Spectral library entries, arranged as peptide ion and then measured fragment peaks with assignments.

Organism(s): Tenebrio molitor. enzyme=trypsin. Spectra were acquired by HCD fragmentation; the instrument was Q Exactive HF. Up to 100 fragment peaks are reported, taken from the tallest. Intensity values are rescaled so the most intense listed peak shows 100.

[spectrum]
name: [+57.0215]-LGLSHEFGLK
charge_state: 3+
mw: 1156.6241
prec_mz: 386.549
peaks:
110.072 [9] "imm. H"
120.081 [55] "imm. F"
127.050 [2]
127.076 [4]
128.107 [2]
129.102 [27] "y(1)-H2O"
130.065 [3]
130.087 [19] "y(1)-NH3"
132.081 [2]
133.086 [4]
134.994 [3]
136.076 [13]
143.118 [100] "a(1)"
147.113 [25] "y(1)"
155.118 [5]
157.086 [3]
159.092 [3]
171.113 [8] "b(1)"
173.129 [60]
175.119 [10]
177.102 [6]
183.114 [4]
185.165 [4]
187.144 [2]
189.087 [2]
199.181 [8]
200.405 [13]
201.125 [14]
204.135 [3]
212.141 [2]
213.160 [4]
219.123 [5]
225.098 [6]
226.156 [4]
227.176 [2]
228.135 [2] "b(2)"
233.165 [32]
242.150 [3]
244.166 [26]
245.136 [2]
260.198 [4] "y(2)"
261.159 [9]
263.149 [7]
267.108 [2]
276.167 [2]
300.689 [8]
304.162 [3]
307.175 [6]
317.218 [4] "y(3)"
328.186 [6]
341.219 [5] "b(3)"
343.174 [3]
351.202 [10]
354.141 [3] "internal SHE"
357.251 [2]
365.698 [10] "y(6) 2+"
374.240 [3]
392.739 [4]
400.209 [2] "y(7)-H2O 2+"
409.215 [18] "y(7) 2+"
411.247 [3]
444.257 [5]
449.282 [4]
456.309 [2]
464.289 [7] "y(4)"
465.756 [3] "y(8) 2+"
466.263 [2]
470.259 [3]
474.284 [2]
494.268 [4] "y(9) 2+"
497.319 [3]
500.268 [6]
501.342 [2]
503.318 [4]
513.341 [2]
524.244 [3]
532.325 [2]
544.349 [5]
558.228 [2]
558.319 [3]
569.401 [2]
570.408 [6]
575.322 [3] "y(5)-H2O"
593.330 [9] "y(5)"
600.371 [7]
603.319 [6]
610.403 [3]
655.369 [19]
660.405 [4]
671.315 [5]
697.436 [13]
728.334 [4]
730.392 [6] "y(6)"
740.337 [2]
767.452 [2]
784.468 [34]
792.437 [2]
817.421 [11] "y(7)"
841.417 [2] "b(7)"
897.547 [2]
Conf.: probable

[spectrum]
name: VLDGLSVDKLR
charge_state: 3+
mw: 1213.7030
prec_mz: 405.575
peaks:
110.072 [27]
112.088 [4] "imm. R-NH3"
115.087 [3]
120.081 [100]
129.102 [54]
130.065 [12]
130.086 [20]
132.081 [9]
136.076 [62]
136.087 [3]
141.102 [4]
143.118 [22]
144.080 [4]
145.061 [3]
147.113 [27]
157.098 [5]
157.134 [5]
158.092 [4] "y(1)-NH3"
159.091 [15]
159.113 [7]
166.061 [4]
170.060 [22]
171.113 [4]
173.056 [5]
173.129 [9]
175.087 [4]
175.119 [35] "y(1)"
175.135 [3]
177.102 [4]
183.113 [6]
183.150 [5]
185.165 [40] "a(2)"
187.108 [5]
187.144 [3]
197.129 [3]
199.181 [6]
200.140 [4] "y(3)-NH3 2+"
201.123 [24]
211.145 [4]
213.160 [10] "b(2)"
216.114 [4]
217.098 [3]
221.104 [5]
229.117 [9]
233.165 [9]
234.124 [7]
240.135 [6] "internal GLS-H2O"
248.161 [4]
249.160 [8]
251.150 [9]
258.144 [11] "internal GLS"
260.197 [6]
283.143 [9]
286.139 [18] "internal LDG"
288.202 [12] "y(2)"
294.183 [3]
302.552 [3]
302.592 [3]
307.164 [6]
316.164 [3]
322.186 [7]
345.215 [9]
353.220 [4]
355.161 [8]
357.251 [8]
359.216 [14] "y(6) 2+"
366.680 [6]
371.232 [3]
373.172 [4] "internal DGLS"
385.219 [3]
388.696 [5]
389.197 [5]
393.224 [10]
416.300 [20] "y(3)"
419.246 [5]
435.270 [3] "y(8)-H2O 2+"
444.266 [10] "y(8) 2+"
452.726 [7]
459.235 [13]
492.776 [4] "y(9)-H2O 2+"
493.280 [5]
501.782 [17] "y(9) 2+"
531.325 [24] "y(4)"
540.297 [6]
549.314 [6] "y(10)-H2O 2+"
550.301 [7]
558.325 [4] "y(10) 2+"
569.312 [3]
584.375 [6]
613.319 [7]
629.323 [5]
630.397 [19] "y(5)"
652.412 [5]
697.369 [4]
700.400 [6] "y(6)-NH3"
717.426 [64] "y(6)"
830.511 [4] "y(7)"
887.538 [11] "y(8)"
1002.567 [9] "y(9)"
1003.556 [3]
Conf.: secure

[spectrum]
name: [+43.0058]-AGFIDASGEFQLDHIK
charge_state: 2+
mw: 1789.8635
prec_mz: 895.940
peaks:
110.071 [7] "imm. H"
115.051 [5] "b(1)"
120.081 [100] "imm. F"
129.102 [15] "y(1)-H2O"
130.086 [8] "y(1)-NH3"
136.076 [30]
147.113 [19] "y(1)"
159.092 [8]
172.072 [18] "b(2)"
175.119 [10]
177.102 [11] "internal GF-CO"
183.149 [8]
185.092 [5]
199.181 [10]
201.008 [11]
201.031 [9]
201.123 [6] "internal ID-CO"
205.098 [6] "internal GF"
211.143 [6]
213.086 [7]
215.139 [6]
227.175 [19]
228.135 [6]
229.118 [11] "internal ID"
230.078 [9]
232.140 [6]
233.164 [9] "internal FI-CO"
240.135 [4]
251.149 [7] "internal HI"
260.197 [7] "y(2)"
261.160 [5] "internal FI"
274.119 [6]
276.134 [11] "internal FQ"
279.097 [11]
287.102 [5]
291.145 [47] "a(3)"
304.129 [21]
312.156 [4]
319.140 [83] "b(3)"
321.155 [10]
327.130 [7]
331.139 [7]
332.124 [21]
340.186 [5]
340.260 [5]
349.152 [10]
376.187 [6] "internal FID"
397.255 [21] "y(3)"
432.224 [10] "b(4)"
433.209 [16] "internal GFID"
495.190 [5]
504.248 [8] "internal FQLD"
512.284 [12] "y(4)"
547.253 [6] "b(5)"
555.361 [6]
593.800 [9]
594.300 [11]
622.820 [5] "y(11) 2+"
625.370 [9] "y(5)"
669.400 [5]
680.336 [5] "y(12) 2+"
701.350 [6]
720.412 [12]
721.406 [4]
737.372 [5]
753.416 [6] "y(6)"
754.405 [4]
773.434 [10]
816.398 [6]
827.368 [4]
875.437 [5]
882.523 [8]
887.465 [8]
900.493 [15] "y(7)"
915.440 [13]
973.424 [7]
994.487 [6]
1029.497 [7]
1082.643 [7]
1086.560 [27] "y(9)"
1100.464 [6]
1117.147 [6]
1120.542 [6]
1121.543 [8]
1173.588 [34] "y(10)"
1186.587 [16]
1213.562 [7]
1221.621 [6]
1222.594 [7]
1234.596 [6]
1235.614 [6]
1244.626 [22] "y(11)"
1280.732 [47]
1341.640 [6] "y(12)-H2O"
1347.656 [4]
1359.653 [38] "y(12)"
1398.660 [5]
1399.663 [5]
1443.786 [8]
1472.744 [12] "y(13)"
Conf.: probable